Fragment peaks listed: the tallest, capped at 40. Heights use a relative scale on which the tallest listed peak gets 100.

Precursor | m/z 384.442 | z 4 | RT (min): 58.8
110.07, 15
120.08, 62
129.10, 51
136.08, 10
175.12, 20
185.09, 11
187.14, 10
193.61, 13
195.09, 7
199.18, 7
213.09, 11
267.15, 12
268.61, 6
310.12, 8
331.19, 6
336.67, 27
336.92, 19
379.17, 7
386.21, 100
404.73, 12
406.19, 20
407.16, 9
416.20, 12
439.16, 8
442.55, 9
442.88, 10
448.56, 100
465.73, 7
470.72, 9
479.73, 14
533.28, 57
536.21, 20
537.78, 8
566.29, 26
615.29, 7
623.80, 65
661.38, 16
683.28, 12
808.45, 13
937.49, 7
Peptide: TVHTGVKAYEC[Carbamidomethyl]NR
Confidence in the match: 90%
Chemical formula: C64H103N21O21S
Explained intensity: 16%
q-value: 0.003
From protein: Zinc finger protein 69 (Zfp69, A2A761)
Organism: Mus musculus
Measured neutral mass: 1533.739 Da
Residues the ladder does not order: T1-V6, K7-C11
Interpreted peaks:
- 175.12: y1
- 470.72: y7^2+
- 623.80: b11^2+
- 416.20: b11^3+
- 615.29: b11-NH3^2+
- 110.07: immonium H
- 136.08: immonium Y

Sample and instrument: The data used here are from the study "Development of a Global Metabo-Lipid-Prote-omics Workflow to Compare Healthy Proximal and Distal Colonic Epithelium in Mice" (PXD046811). The biological source of the sample is Mus musculus. The sample: genotype: wild type; health: healthy. Peptides were produced with trypsin as the protease. Tandem mass spectra were obtained on Q Exactive HF-X by means of HCD fragmentation.